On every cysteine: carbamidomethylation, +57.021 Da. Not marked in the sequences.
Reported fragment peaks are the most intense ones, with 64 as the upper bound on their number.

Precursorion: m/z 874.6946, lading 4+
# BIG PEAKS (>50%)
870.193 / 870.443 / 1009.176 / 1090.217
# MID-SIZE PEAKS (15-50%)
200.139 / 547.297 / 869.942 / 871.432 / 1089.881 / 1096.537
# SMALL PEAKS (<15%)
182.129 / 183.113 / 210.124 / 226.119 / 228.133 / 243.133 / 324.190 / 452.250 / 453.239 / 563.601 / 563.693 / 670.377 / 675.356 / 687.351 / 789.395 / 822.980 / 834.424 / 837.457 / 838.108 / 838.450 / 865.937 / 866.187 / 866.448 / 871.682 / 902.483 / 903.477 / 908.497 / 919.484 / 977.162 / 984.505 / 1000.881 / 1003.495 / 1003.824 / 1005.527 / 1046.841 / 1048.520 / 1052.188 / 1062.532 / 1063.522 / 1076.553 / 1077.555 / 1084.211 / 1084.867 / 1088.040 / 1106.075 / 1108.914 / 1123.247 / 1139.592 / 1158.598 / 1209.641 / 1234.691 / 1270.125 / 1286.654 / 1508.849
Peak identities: 547.297 is y4 | 675.356 is y5 | 789.395 is y6 | 902.483 is y7 | 1062.532 is y8 | 1096.537 is y17^2 | 1009.176 is y24^3 | 1052.188 is y25^3 | 1089.881 is y26^3 | 228.133 is b2 | 1088.040 is y17-NH3^2 | 210.124 is b2-H2O | 324.190 is b3-NH3 | 452.250 is b4-H2O | 453.239 is b4-NH3 | 1139.592 is b10-NH3 | 1286.654 is b11-NH3 | 200.139 is a2 | 869.942 is precursor-H2O^4 | 870.193 is precursor-NH3^4 | 226.119 is internal QP | 243.133 is internal LE | 687.351 is internal PSFRQA | 870.443 is precursor-NH3^4+i | 1090.217 is y26^3+i
Proposed sequence: QVLEPSFRQAFPNTNRWFLTCINQPQFR with an M+1 precursor - 65%; alternatively QVLEPSFRQAFPNTN[Deamidated]RWFLTCINQPQFR - 10%; alternatively QVLEPSFRQAFPN[Deamidated]TNRWFLTCINQPQFR - 10%; alternatively QVLEPSFRQ[Deamidated]AFPNTNRWFLTCINQPQFR - 5%
Protein match: Elongation factor 1-gamma (EEF1G, P26641); Protein's organism: Homo sapiens; Precursor neutral mass: 3494.749 Da (M+1 peak)

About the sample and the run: Material from Homo sapiens was analysed. Sample conditions: strain: NB4; material: cells; medium: RPMI-1640; method: label-free nanoLC-MS/MS, Q Exactive, Top10 HCD. The peptides result from digestion with trypsin. Fragmentation used: HCD.